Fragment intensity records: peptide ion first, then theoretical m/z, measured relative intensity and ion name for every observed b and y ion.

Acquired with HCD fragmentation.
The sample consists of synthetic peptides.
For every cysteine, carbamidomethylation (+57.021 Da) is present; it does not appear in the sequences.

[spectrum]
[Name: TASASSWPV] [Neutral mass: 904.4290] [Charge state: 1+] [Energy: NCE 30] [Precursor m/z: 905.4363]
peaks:
173.092 = 15 <b2>
215.139 = 100 <y2>
260.124 = 11 <b3>
331.161 = 8 <b4>
401.218 = 36 <y3>
418.193 = 10 <b5>
505.225 = 12 <b6>
691.305 = 14 <b7>

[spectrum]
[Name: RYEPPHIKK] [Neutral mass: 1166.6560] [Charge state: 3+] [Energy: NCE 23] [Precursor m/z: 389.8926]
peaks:
147.113 = 27 <y1>
273.637 = 3 <b4 2+>
275.208 = 9 <y2>
311.705 = 4 <y5 2+>
320.172 = 7 <b2>
322.164 = 5 <b5 2+>
360.232 = 50 <y6 2+>
388.292 = 18 <y3>
390.693 = 62 <b6 2+>
447.235 = 15 <b7 2+>
449.214 = 100 <b3>
511.283 = 26 <b8 2+>
525.351 = 22 <y4>
546.267 = 28 <b4>
622.404 = 19 <y5>
719.456 = 3 <y6>
780.379 = 11 <b6>
893.463 = 5 <b7>

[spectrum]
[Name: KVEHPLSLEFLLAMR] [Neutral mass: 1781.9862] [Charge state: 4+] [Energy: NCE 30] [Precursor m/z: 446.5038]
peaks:
175.119 = 16 <y1>
245.644 = 7 <y4 2+>
306.159 = 14 <y2>
377.197 = 79 <y3>
396.224 = 10 <b7 2+>
452.766 = 12 <b8 2+>
490.281 = 100 <y4>
494.272 = 11 <b4>
517.287 = 51 <b9 2+>
540.299 = 6 <y9 2+>
590.822 = 32 <b10 2+>
591.325 = 22 <b5>
603.365 = 10 <y5>
647.364 = 3 <b11 2+>
704.409 = 6 <b6>
791.441 = 3 <b7>
904.525 = 7 <b8>
1033.568 = 26 <b9>
1180.636 = 9 <b10>

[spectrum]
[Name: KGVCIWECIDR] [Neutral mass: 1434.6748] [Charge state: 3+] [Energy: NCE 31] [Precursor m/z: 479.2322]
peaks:
175.119 = 32 <y1>
223.115 = 1 <b4 2+>
282.134 = 8 <y4 2+>
285.192 = 8 <b3>
290.146 = 25 <y2>
372.697 = 5 <b6 2+>
403.230 = 34 <y3>
437.218 = 1 <b7 2+>
445.223 = 35 <b4>
558.307 = 74 <b5>
563.261 = 100 <y4>
631.289 = 1 <b10 2+>
692.303 = 79 <y5>
744.386 = 24 <b6>
873.429 = 8 <b7>
878.383 = 20 <y6>
1033.459 = 1 <b8>

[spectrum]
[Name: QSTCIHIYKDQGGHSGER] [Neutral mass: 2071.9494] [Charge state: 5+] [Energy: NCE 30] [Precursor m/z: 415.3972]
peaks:
175.119 = 30 <y1>
224.611 = 6 <y4 2+>
293.141 = 11 <y5 2+>
304.162 = 5 <y2>
321.651 = 5 <y6 2+>
350.162 = 26 <y7 2+>
361.183 = 51 <y3>
411.858 = 16 <y11 3+>
414.191 = 15 <y8 2+>
448.215 = 100 <y4>
449.553 = 13 <y12 3+>
471.705 = 39 <y9 2+>
495.239 = 95 <y13 3+>
532.934 = 20 <y14 3+>
535.752 = 56 <y10 2+>
585.274 = 14 <y5>
586.278 = 42 <y15 3+>
617.284 = 64 <y11 2+>
619.960 = 5 <y16 3+>
642.295 = 11 <y6>
673.826 = 34 <y12 2+>
699.317 = 36 <y7>
742.355 = 16 <y13 2+>
827.375 = 13 <y8>
942.402 = 24 <y9>
1233.561 = 6 <y11>

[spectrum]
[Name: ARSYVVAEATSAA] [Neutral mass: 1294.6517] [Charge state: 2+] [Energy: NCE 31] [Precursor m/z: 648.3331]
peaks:
161.092 = 38 <y2>
248.124 = 21 <y3>
349.172 = 14 <y4>
374.211 = 29 <b7 2+>
438.732 = 70 <b8 2+>
474.251 = 55 <b9 2+>
524.775 = 12 <b10 2+>
577.309 = 22 <b5>
676.378 = 71 <b6>
747.415 = 61 <b7>
876.457 = 100 <b8>
947.495 = 68 <b9>
1048.542 = 33 <b10>
1135.574 = 23 <b11>

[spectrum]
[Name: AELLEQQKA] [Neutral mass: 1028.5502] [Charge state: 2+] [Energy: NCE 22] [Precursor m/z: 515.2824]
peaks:
201.087 = 95 <b2>
218.150 = 17 <y2>
314.171 = 70 <b3>
346.208 = 8 <y3>
358.701 = 2 <y6 2+>
415.243 = 59 <y7 2+>
427.255 = 24 <b4>
470.759 = 17 <b8 2+>
474.267 = 18 <y4>
479.764 = 10 <y8 2+>
556.298 = 17 <b5>
603.310 = 80 <y5>
684.356 = 7 <b6>
716.394 = 82 <y6>
812.415 = 20 <b7>
829.478 = 100 <y7>
940.510 = 2 <b8>
958.520 = 2 <y8>

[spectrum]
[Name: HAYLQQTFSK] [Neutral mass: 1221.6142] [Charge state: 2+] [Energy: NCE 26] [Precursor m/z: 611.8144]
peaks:
147.113 = 7 <y1>
209.103 = 100 <b2>
234.145 = 20 <y2>
371.188 = 1 <b6 2+>
372.167 = 17 <b3>
381.213 = 9 <y3>
421.711 = 4 <b7 2+>
482.261 = 9 <y4>
485.251 = 9 <b4>
538.762 = 2 <b9 2+>
543.285 = 1 <y9 2+>
610.320 = 7 <y5>
613.309 = 8 <b5>
738.378 = 11 <y6>
741.368 = 6 <b6>
842.416 = 6 <b7>
851.462 = 18 <y7>
989.484 = 8 <b8>
1014.525 = 72 <y8>
1076.516 = 5 <b9>
1085.563 = 33 <y9>

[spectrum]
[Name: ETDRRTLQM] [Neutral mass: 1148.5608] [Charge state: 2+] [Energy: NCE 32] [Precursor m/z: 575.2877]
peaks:
150.058 = 15 <y1>
231.098 = 2 <b2>
278.117 = 9 <y2>
329.667 = 3 <b5 2+>
380.191 = 6 <b6 2+>
391.201 = 3 <y3>
402.729 = 100 <y6 2+>
436.733 = 12 <b7 2+>
460.243 = 5 <y7 2+>
492.249 = 7 <y4>
500.762 = 42 <b8 2+>
502.226 = 4 <b4>
510.766 = 35 <y8 2+>
648.350 = 5 <y5>
658.327 = 2 <b5>
872.458 = 2 <b7>

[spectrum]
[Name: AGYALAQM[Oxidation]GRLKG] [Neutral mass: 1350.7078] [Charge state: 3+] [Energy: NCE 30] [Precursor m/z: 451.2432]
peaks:
129.066 = 22 <b2>
204.134 = 11 <y2>
292.129 = 72 <b3>
317.218 = 4 <y3>
339.192 = 4 <y6 2+>
363.166 = 14 <b4>
403.221 = 28 <y7 2+>
438.740 = 89 <y8 2+>
473.319 = 2 <y4>
476.250 = 4 <b5>
495.282 = 100 <y9 2+>
530.341 = 27 <y5>
530.800 = 99 <y10 2+>
547.287 = 2 <b6>
612.332 = 17 <y11 2+>
640.843 = 26 <y12 2+>
677.376 = 28 <y6>
805.435 = 18 <y7>
876.472 = 29 <y8>
989.556 = 5 <y9>
1060.593 = 2 <y10>

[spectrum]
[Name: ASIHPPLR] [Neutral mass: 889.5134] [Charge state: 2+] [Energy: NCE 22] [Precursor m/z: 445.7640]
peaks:
175.119 = 3 <y1>
241.658 = 2 <y4 2+>
310.187 = 39 <y5 2+>
366.729 = 10 <y6 2+>
385.256 = 3 <y3>
409.219 = 40 <b4>
410.245 = 8 <y7 2+>
482.309 = 100 <y4>
506.272 = 2 <b5>
619.367 = 15 <y5>
716.409 = 3 <b7>
732.452 = 2 <y6>

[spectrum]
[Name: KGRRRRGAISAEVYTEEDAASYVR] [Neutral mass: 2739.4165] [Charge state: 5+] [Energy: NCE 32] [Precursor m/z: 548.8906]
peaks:
175.119 = 38 <y1>
274.187 = 14 <y2>
298.164 = 2 <y5 2+>
403.918 = 3 <b11 3+>
405.768 = 2 <b6 2+>
437.251 = 29 <y3>
446.932 = 39 <b12 3+>
479.955 = 60 <b13 3+>
524.283 = 100 <y4>
534.310 = 38 <b14 3+>
567.992 = 12 <b15 3+>
595.320 = 79 <y5>
611.006 = 72 <b16 3+>
654.021 = 25 <b17 3+>
666.357 = 41 <y6>
669.895 = 44 <b12 2+>
692.363 = 82 <b18 3+>
716.042 = 14 <b19 3+>
719.429 = 36 <b13 2+>
781.384 = 32 <y7>
800.961 = 10 <b14 2+>
910.427 = 14 <y8>
1039.469 = 3 <y9>